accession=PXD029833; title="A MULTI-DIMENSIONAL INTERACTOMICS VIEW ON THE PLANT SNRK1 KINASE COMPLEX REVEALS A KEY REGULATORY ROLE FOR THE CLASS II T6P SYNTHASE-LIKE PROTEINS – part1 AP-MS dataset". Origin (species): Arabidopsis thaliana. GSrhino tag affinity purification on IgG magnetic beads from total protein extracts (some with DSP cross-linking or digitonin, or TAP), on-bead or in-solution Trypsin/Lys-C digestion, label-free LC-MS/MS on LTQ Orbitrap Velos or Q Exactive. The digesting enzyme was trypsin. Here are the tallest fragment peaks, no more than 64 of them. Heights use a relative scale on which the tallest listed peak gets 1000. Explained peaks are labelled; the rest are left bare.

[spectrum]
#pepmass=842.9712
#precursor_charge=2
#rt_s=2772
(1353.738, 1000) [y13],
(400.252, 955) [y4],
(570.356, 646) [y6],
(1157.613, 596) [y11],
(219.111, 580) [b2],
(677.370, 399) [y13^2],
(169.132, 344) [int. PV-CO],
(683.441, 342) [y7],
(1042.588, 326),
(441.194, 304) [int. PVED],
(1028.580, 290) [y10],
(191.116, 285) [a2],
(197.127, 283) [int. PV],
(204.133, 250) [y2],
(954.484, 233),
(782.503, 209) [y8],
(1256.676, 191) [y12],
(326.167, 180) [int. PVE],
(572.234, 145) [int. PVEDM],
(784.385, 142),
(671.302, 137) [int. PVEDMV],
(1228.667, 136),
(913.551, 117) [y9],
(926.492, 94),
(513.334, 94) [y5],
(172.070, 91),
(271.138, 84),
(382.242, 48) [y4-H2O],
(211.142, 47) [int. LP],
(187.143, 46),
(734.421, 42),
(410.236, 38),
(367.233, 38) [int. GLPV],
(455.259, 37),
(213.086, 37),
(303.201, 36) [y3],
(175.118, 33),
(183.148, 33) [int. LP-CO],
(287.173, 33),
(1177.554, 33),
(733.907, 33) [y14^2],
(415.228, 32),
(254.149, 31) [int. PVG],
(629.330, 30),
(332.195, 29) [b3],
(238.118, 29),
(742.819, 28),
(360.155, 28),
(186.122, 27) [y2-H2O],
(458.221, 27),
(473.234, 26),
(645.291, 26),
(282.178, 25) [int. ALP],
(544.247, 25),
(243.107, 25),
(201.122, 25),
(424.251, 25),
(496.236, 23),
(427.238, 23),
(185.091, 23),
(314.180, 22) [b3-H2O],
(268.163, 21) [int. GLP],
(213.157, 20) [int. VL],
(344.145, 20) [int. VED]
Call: FALPVEDMVLGLPVGK [confident]
Molecular formula: C79H129N17O21S
Theoretical neutral mass: 1683.9270 Da
Matched intensity: 81%
Bonds covered: 13 of 15
Residues the ladder does not order: F1-A2, G15-K16